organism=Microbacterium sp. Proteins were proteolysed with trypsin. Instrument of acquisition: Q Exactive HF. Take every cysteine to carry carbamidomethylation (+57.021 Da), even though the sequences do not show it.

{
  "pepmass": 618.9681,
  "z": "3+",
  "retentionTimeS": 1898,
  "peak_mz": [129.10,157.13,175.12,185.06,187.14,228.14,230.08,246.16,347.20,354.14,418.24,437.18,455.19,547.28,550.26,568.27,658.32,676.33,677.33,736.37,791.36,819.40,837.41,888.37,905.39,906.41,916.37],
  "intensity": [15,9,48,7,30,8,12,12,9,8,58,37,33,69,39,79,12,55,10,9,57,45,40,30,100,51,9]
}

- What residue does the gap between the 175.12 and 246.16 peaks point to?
  Spacing 71.04 -> alanine (A), residue mass 71.04.

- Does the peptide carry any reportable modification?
  No, none to report.

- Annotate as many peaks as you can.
  y1	175.12
y2	246.16
y3	347.20
y4	418.24
y5	547.28
y6	676.33
y7	791.36
y8	905.39
b3	354.14
b4	455.19
b5	568.27
b7	736.37
b8	837.41
y6-H2O	658.32
y8-NH3	888.37
b4-H2O	437.18
b5-H2O	550.26
b8-H2O	819.40
internal IN	228.14
internal ND	230.08

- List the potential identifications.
  TDHTLPATINDEEATAR
P(correct): 0.99